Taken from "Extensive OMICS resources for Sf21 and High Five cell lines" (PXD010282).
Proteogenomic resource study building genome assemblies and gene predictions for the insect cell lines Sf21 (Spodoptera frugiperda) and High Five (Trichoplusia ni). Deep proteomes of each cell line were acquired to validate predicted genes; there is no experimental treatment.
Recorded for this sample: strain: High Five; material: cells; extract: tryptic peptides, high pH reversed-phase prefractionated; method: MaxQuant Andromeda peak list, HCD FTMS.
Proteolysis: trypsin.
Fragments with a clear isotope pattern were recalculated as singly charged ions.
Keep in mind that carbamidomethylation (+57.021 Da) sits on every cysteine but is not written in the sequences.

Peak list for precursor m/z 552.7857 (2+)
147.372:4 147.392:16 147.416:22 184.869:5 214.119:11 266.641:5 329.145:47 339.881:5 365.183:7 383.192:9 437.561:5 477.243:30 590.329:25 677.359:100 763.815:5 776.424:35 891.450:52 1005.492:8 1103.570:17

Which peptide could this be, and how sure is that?
VNDVSITNSR [high]

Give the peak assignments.
y4 477.24, y5 590.33, y6 677.36, y7 776.42, y8 891.45, y9 1005.49, b2 214.12, b3 329.15

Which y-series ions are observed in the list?
y4, y5, y6, y7, y8 and y9.